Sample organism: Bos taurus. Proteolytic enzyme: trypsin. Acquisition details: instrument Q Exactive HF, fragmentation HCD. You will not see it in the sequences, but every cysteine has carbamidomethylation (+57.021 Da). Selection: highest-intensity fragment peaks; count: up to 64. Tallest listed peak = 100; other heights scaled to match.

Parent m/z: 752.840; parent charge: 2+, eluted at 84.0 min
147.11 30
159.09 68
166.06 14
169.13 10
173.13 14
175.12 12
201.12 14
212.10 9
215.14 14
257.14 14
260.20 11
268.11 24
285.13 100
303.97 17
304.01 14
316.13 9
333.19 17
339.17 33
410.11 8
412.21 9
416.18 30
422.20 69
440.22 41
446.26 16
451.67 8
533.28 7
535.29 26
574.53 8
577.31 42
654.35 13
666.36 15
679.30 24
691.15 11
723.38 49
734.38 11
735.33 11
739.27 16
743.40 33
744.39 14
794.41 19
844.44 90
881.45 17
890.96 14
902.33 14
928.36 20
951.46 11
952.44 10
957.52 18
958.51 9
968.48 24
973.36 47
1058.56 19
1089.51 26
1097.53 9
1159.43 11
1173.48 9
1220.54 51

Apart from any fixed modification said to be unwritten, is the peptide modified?
No, none to report.

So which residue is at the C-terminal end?
Lysine (K)

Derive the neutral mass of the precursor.
1503.665 Da, which is the difference m/z − 1.00728 multiplied by 2.

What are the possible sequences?
1. FHMYEGYPFWK | 0.99

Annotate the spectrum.
b2 (285.13), immonium W (159.09), y9 (1220.54), y4 (577.31), y1 (147.11), b3 (416.18), y8 (1089.51), y10++ (679.30), b7 (928.36), y2 (333.19), a2 (257.14)

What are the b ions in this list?
b2, b3 and b7.

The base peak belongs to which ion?
The peak at m/z 285.13 is b2: the first 2 residues (FH), charge 1+.